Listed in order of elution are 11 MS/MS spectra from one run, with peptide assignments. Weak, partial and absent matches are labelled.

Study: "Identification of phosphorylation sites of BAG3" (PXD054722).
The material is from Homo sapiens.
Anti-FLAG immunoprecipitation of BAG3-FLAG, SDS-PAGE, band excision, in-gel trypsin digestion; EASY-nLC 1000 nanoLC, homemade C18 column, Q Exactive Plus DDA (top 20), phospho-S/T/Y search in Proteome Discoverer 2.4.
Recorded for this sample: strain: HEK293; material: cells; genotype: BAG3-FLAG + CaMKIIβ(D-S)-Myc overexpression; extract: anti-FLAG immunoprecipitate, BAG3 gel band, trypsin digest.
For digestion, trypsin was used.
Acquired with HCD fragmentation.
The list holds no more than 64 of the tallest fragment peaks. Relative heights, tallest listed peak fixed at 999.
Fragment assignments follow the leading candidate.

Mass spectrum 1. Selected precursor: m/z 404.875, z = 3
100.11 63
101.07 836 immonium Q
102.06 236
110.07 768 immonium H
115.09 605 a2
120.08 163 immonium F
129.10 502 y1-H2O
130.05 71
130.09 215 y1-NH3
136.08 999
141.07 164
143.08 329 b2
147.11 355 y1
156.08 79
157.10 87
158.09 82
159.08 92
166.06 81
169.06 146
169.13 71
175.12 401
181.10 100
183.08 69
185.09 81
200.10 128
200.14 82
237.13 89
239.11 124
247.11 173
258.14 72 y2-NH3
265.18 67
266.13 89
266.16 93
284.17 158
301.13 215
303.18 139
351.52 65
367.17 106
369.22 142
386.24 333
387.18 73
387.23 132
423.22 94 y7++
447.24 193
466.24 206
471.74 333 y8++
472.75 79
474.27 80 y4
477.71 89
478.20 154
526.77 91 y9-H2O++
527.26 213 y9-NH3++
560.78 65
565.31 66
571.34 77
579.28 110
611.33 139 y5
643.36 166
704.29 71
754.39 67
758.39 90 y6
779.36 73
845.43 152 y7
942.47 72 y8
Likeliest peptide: AAQPSFHQAQK
Confidence in the match: firm
Monoisotopic mass: 1211.6047 Da
Explained intensity: 44%
Source protein: BAG family molecular chaperone regulator 3 (BAG3, O95817)
Residues the ladder does not order: Q8-Q10

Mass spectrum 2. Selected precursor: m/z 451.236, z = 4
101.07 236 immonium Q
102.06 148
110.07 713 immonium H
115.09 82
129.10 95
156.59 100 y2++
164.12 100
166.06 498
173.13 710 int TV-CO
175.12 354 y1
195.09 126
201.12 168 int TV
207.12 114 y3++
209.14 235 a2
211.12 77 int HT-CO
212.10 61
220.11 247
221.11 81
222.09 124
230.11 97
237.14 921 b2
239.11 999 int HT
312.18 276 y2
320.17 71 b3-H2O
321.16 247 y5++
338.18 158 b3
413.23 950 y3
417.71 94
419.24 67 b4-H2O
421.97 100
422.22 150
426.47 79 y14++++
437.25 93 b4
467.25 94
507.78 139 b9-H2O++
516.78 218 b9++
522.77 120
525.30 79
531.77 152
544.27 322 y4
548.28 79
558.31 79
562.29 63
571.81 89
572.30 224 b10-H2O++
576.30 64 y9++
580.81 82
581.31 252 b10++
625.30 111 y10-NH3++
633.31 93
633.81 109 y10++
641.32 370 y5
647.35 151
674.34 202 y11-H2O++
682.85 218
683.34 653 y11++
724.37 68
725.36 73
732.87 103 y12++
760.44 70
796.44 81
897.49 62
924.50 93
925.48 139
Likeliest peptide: VHTVVDRPQQ[Deamidated]PMTHR
Confidence in the match: good
Other candidates: VHTVVDRPQ[Deamidated]QPMTHR [speculative]
These differ only in where the modification sits.
Monoisotopic mass: 1800.9053 Da
Explained intensity: 71%
Source protein: BAG family molecular chaperone regulator 3 (BAG3, O95817)
Residues the ladder does not order: R7-Q9

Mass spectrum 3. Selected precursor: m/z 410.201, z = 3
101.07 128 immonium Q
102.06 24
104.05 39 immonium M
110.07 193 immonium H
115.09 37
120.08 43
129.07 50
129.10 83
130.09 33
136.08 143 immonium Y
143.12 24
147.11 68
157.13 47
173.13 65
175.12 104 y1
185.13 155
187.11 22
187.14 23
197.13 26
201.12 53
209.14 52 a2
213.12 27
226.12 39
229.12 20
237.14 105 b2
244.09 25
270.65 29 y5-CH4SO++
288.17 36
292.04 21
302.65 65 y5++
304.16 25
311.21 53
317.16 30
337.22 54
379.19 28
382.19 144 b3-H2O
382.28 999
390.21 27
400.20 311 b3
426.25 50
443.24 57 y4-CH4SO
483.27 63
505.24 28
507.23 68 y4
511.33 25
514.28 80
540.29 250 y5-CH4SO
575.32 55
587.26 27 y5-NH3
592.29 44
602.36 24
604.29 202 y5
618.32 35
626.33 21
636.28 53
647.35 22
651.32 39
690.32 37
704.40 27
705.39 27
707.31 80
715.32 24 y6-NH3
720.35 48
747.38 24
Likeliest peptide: HVYPQPGM[Oxidation]QR
Confidence in the match: firm
Monoisotopic mass: 1227.5819 Da
Explained intensity: 40%
Source protein: BAG family molecular chaperone regulator 3 (BAG3, O95817)
Residues the ladder does not order: H1-V2, P4-Q5, G7-Q9

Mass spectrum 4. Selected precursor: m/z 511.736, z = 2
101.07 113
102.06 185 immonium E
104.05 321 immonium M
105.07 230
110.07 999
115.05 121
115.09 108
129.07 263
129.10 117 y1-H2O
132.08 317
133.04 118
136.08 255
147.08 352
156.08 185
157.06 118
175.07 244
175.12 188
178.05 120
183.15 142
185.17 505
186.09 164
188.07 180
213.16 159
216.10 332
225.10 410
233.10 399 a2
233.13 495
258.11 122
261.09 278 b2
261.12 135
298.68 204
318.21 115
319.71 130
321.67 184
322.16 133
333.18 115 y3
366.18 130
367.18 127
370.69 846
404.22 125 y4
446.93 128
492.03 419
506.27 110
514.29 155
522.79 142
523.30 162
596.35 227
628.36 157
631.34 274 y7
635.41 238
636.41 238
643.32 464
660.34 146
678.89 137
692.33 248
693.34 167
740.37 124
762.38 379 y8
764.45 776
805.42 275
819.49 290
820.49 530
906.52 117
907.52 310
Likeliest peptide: MEMGAVAADK
Confidence in the match: fair

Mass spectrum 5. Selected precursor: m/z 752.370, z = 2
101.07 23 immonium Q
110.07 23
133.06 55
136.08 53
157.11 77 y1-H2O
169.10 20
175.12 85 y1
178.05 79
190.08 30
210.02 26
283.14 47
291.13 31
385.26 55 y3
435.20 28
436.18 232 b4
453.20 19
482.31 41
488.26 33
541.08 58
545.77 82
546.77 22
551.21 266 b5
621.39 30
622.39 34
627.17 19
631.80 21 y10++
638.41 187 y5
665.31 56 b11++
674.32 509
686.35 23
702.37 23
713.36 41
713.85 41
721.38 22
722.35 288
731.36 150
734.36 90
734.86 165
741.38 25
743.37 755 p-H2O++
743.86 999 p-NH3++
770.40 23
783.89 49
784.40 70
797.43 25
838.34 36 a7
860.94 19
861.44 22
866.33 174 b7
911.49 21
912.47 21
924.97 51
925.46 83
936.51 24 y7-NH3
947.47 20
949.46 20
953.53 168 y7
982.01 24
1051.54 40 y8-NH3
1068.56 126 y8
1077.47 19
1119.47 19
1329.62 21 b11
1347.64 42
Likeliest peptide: IQGDDWEPRPLR, carrying a sodium ion in place of a proton (+21.982 Da) at an undetermined site
Confidence in the match: good
Source protein: BAG family molecular chaperone regulator 3 (BAG3, O95817)

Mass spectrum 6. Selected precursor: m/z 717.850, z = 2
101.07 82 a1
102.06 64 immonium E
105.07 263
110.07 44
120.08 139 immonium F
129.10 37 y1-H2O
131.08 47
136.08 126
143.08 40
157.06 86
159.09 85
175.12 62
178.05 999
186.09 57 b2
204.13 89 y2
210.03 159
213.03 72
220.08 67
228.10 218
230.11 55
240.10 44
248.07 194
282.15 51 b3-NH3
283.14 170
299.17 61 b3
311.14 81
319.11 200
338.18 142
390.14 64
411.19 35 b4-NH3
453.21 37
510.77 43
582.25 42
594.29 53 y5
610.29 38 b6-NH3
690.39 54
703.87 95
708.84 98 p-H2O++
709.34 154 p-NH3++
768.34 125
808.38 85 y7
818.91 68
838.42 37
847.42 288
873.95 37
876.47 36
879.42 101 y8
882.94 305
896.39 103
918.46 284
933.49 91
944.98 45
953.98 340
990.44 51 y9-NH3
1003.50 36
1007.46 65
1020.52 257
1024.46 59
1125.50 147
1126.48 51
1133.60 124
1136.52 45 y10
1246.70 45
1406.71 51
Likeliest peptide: QGLEQAVDNFEGK
Confidence in the match: good
Monoisotopic mass: 1433.6787 Da
Explained intensity: 17%
Source protein: BAG family molecular chaperone regulator 3 (BAG3, O95817)
Residues the ladder does not order: Q1-G2, E4-Q5, V7-D8, N9-E11, G12-K13

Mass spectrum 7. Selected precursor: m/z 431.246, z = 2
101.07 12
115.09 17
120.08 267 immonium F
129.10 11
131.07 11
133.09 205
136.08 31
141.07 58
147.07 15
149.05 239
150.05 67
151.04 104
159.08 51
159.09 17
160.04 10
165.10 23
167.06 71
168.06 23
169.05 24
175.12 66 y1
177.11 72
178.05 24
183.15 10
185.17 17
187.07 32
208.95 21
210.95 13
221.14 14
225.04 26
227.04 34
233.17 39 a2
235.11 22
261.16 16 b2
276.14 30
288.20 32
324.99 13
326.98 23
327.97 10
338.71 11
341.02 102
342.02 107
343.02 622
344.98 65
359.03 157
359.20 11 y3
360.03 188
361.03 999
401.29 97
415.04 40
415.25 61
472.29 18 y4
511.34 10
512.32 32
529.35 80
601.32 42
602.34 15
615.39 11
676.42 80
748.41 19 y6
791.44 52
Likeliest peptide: LFELPSR
Confidence in the match: tentative

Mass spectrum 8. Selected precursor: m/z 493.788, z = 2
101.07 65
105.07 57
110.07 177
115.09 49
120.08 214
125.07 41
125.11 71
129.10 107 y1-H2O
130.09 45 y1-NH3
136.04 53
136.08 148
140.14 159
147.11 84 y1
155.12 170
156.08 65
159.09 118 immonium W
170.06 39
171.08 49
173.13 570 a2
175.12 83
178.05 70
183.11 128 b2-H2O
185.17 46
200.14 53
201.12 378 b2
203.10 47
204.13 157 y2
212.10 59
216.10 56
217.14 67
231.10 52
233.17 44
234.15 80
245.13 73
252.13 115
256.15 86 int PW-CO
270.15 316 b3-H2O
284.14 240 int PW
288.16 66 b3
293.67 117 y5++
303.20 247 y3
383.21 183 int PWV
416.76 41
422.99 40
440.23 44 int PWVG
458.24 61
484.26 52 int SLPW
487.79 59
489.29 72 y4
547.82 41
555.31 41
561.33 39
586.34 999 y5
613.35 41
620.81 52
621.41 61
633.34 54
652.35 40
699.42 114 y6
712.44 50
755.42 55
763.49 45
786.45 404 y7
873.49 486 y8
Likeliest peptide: LSSLPWVGK
Confidence in the match: firm
Monoisotopic mass: 985.5597 Da
Explained intensity: 63%
Source protein: Nuclear cap-binding protein subunit 1 (NCBP1, Q09161)
Residues the ladder does not order: none

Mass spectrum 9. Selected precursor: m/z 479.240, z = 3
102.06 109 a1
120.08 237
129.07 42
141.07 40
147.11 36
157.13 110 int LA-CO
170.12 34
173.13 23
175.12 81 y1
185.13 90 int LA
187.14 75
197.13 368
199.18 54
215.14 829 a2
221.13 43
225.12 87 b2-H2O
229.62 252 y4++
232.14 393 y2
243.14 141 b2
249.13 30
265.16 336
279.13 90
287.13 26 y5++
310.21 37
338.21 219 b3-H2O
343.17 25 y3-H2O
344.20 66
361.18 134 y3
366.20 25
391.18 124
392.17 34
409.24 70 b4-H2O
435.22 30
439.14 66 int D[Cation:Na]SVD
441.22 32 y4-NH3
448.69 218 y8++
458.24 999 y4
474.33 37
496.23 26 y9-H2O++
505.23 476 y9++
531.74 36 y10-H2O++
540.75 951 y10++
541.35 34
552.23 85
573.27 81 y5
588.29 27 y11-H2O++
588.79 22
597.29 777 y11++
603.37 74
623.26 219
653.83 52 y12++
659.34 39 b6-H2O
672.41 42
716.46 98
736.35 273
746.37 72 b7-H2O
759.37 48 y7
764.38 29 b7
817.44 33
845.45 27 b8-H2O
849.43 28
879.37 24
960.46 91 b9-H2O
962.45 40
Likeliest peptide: ELLALDSVDPEGR, carrying a sodium ion in place of a proton (+21.982 Da) at an undetermined site
Confidence in the match: good
Source protein: BAG family molecular chaperone regulator 3 (BAG3, O95817)

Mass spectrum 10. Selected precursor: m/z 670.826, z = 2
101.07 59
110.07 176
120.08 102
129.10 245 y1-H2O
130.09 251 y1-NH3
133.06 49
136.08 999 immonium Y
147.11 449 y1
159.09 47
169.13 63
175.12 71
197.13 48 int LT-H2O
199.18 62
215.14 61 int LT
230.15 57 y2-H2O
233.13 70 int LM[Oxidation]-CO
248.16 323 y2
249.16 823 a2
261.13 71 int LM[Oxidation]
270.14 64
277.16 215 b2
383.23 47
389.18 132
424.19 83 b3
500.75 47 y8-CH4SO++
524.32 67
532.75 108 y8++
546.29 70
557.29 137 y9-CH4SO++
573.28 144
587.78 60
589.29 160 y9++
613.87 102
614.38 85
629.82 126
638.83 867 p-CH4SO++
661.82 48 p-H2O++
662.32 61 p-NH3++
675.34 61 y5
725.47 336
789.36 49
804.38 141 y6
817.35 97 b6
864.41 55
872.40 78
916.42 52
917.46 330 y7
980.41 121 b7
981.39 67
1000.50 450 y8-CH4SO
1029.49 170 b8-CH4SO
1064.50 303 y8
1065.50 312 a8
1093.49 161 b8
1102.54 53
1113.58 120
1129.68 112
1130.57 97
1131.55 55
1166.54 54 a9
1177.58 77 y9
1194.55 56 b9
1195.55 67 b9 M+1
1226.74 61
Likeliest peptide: YLM[Oxidation]IEEYLTK + a sodium ion in place of a proton (+21.982 Da) (site open)
Confidence in the match: good
Source protein: BAG family molecular chaperone regulator 3 (BAG3, O95817)

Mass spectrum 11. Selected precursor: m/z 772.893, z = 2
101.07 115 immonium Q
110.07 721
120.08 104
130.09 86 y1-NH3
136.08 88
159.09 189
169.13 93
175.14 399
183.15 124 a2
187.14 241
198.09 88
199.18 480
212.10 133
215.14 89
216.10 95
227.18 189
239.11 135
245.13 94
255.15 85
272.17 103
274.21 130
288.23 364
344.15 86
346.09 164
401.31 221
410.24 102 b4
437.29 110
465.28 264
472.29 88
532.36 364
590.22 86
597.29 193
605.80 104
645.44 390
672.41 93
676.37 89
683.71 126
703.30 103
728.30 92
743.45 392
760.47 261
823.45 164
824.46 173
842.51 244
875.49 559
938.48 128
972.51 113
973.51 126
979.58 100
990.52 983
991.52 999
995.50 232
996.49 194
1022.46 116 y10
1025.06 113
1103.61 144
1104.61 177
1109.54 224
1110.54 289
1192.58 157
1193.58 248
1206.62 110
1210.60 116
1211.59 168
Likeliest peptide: PLQAIMEMGAVAADK
Confidence in the match: tentative